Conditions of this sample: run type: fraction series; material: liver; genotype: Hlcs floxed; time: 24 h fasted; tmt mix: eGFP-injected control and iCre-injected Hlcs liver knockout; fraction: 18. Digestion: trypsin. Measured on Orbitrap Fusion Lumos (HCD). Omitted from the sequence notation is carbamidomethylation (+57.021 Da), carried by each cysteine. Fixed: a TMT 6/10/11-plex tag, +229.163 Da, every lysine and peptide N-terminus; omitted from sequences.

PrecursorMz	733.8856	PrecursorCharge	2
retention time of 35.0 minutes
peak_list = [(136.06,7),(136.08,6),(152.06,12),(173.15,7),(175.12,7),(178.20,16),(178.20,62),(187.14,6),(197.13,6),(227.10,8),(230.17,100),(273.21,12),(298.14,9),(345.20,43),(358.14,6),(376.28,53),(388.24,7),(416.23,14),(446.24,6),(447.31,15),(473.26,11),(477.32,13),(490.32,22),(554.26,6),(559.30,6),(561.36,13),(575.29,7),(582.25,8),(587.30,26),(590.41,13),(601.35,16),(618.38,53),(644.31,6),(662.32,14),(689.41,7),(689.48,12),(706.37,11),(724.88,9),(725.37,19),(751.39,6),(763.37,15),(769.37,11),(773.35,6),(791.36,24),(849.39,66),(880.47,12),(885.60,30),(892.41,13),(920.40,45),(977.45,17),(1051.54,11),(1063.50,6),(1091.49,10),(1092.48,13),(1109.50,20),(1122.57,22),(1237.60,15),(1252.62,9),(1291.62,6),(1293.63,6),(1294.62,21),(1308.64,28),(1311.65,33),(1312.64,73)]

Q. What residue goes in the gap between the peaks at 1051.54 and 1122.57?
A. Delta = 71.03; match: alanine (A) (residue mass 71.04).

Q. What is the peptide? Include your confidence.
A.
#1 DAGNFDQNK (confidence 99%)

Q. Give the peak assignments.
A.
y1 +K: 376.28
y2 +N: 490.32
y3 +Q: 618.38
y5 +FD: 880.47
y7 +GN: 1051.54
y8 +A: 1122.57
b1 +D: 345.20
b2 +A: 416.23
b3 +G: 473.26
b4 +N: 587.30
b6 +FD: 849.39
b7 +Q: 977.45
b8 +N: 1091.49
y3-NH3: 601.35
a2: 388.24
a4: 559.30
a8: 1063.50
p-H2O(2+): 724.88
p-NH3(2+): 725.37
tag ion: 230.17

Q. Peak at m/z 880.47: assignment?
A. m/z 880.47, ion y5, the last 5 residues (FDQNK), charge 1+.

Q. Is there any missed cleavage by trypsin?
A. It has none.

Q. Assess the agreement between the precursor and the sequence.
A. Error 0.0 ppm vs. calculated m/z 733.8856.

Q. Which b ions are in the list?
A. b1, b2, b3, b4, b6, b7 and b8.